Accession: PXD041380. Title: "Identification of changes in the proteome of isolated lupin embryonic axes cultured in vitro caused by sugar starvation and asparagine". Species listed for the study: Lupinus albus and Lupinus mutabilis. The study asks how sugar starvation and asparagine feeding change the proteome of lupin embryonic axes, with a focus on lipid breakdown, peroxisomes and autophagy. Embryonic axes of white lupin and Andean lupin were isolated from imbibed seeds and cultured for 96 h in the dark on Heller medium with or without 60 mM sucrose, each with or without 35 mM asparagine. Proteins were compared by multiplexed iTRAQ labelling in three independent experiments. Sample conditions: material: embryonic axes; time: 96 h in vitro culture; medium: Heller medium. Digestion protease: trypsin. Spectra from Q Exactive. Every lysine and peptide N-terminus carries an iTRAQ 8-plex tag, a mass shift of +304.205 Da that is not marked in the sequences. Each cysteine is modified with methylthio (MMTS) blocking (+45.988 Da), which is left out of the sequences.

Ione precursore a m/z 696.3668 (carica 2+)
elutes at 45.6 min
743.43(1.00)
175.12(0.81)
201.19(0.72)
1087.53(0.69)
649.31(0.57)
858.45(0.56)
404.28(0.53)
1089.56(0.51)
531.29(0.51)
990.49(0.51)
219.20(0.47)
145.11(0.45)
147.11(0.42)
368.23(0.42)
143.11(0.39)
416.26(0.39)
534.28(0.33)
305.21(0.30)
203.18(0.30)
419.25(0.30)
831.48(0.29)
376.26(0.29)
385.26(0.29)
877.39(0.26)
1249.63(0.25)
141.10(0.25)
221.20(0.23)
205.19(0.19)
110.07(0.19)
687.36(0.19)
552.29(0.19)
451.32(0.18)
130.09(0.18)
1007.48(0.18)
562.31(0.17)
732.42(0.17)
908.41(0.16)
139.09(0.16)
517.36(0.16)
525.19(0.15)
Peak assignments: y_1 175.12, cleaved tag 305.21, y_3-17 368.23, y_3 385.26, b_1 419.25, b_2 534.28, b_3 649.31, prec-18^2 687.36, y_7 743.43, y_8 858.45, b_6 908.41, b_7 1007.48
Hits:
1) NDN[Deamidated]GAMVPLR [99%]
Monoisotopic mass: 1390.7182 Da; Precursor mass error: +0.6 ppm; Intensity explained: 36%; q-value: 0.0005; Observed mass: 1390.719 Da; Order not shown by the fragments: G4-M6, P8-L9